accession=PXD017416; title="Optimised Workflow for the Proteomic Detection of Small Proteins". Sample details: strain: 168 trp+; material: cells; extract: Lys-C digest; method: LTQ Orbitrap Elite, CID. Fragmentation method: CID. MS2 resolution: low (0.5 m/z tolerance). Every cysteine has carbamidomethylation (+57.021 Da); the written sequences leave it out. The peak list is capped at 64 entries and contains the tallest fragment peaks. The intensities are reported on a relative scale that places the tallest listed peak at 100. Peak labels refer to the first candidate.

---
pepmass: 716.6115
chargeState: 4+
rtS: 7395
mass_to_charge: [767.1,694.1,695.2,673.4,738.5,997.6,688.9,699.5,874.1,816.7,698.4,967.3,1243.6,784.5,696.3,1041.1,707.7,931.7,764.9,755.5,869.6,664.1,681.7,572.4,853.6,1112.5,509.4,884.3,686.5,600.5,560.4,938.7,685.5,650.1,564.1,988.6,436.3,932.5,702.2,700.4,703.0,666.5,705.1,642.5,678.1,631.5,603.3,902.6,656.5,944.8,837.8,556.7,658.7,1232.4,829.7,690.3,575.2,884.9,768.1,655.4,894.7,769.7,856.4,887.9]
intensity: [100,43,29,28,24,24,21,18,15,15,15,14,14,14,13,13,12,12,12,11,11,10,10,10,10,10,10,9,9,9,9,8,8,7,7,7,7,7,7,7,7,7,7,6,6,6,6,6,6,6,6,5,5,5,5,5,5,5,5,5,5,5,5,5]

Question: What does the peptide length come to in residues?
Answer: It contains 27 residues.

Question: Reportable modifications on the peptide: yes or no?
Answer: None.

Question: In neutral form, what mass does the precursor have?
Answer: Subtract 1.00728 from the m/z and multiply the result by 4: 2862.417 Da.

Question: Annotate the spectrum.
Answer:
  572.4 b5
  685.5 b6
  688.9 y13++
  694.1 y20+++
  738.5 y14++
  767.1 y15++
  784.5 b7
  816.7 y16++
  874.1 y17++
  902.6 y8
  931.7 b8
  932.5 b8 isotope
  938.7 y18++
  967.3 y19++
  988.6 b9

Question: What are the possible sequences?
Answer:
1. NDENVLVFGEDVGVNGGVFRATEGLQK (0.99)

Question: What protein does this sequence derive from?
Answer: Pyruvate dehydrogenase E1 component subunit beta (pdhB, P21882), residues 20 to 46.

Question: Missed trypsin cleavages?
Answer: 1, C-terminal to R20.